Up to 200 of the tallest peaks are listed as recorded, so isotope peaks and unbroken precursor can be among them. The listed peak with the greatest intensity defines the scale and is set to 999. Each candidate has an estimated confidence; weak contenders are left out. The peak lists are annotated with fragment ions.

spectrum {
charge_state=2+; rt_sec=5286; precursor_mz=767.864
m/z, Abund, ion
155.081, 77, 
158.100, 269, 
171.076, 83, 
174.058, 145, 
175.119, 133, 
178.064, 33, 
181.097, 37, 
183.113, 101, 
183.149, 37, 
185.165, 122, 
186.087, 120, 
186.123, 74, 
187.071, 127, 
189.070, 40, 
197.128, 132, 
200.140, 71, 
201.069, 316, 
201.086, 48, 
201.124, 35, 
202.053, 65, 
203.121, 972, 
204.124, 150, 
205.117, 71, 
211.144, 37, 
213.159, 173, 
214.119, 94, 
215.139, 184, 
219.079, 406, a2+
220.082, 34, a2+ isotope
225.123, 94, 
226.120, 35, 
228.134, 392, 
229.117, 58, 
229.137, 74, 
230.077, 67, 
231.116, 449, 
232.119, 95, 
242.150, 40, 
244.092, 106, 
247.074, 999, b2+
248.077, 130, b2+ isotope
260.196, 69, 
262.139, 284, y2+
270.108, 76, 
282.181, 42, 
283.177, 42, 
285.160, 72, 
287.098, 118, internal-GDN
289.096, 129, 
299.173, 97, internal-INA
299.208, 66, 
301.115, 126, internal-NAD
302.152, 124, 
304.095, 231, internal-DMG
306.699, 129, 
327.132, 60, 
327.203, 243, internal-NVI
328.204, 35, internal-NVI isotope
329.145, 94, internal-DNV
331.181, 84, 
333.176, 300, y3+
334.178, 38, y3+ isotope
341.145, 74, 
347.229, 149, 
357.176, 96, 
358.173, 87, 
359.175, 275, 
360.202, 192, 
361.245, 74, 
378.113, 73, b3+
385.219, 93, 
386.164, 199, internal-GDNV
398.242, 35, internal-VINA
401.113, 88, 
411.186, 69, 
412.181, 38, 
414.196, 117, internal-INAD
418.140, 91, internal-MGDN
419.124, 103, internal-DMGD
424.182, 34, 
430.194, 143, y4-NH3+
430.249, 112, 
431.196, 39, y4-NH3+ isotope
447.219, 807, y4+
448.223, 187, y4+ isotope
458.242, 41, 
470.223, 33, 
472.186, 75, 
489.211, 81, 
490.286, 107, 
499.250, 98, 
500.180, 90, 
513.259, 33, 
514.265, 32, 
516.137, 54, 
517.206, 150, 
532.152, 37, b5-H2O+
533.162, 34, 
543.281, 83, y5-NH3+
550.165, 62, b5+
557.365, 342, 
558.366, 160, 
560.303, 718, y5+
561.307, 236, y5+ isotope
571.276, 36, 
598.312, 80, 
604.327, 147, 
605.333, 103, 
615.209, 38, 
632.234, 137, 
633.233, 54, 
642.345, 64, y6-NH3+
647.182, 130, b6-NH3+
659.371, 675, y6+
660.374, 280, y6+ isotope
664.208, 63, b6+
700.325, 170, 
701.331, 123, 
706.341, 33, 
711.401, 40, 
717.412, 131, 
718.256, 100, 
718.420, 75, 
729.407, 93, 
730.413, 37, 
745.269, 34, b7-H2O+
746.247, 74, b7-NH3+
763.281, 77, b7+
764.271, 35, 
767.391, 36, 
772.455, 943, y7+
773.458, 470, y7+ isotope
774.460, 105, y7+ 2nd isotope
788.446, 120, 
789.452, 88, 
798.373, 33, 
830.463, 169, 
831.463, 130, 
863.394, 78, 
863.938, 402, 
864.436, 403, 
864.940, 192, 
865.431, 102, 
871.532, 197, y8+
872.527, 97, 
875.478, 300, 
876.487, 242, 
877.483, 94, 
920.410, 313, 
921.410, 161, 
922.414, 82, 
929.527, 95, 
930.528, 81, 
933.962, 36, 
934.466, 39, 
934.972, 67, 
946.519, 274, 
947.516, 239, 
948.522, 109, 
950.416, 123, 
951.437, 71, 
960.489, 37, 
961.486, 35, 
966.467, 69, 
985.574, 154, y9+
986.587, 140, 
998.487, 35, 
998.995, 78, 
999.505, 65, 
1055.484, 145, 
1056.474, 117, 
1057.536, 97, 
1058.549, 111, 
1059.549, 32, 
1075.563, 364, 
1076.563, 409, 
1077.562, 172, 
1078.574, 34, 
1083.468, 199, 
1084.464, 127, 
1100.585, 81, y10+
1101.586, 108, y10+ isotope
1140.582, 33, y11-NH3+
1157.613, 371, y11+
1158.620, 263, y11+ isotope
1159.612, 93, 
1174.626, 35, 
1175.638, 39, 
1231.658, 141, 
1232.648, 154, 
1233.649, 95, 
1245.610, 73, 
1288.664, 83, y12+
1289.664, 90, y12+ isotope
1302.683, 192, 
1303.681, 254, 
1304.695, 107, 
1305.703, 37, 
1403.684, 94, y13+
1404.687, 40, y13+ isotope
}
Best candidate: MDMGDNVIVINADK
Estimated confidence: 99%
Mods: none
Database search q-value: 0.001
Protein match: Large ribosomal subunit protein uL13 (rplM, Q5LSS5)
Protein positions: 48-61
Species: Ruegeria pomeroyi
Peptide ends: one end was not made by the enzyme
Stretches of unproven order: D13-K14

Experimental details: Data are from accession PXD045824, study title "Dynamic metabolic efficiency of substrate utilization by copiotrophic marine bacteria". Species listed for the study: Alteromonas macleodii and Ruegeria pomeroyi DSS-3. Sample conditions: strain: DSS-3; material: cells; medium: acetate. Digested with trypsin. Instrument = Orbitrap Fusion.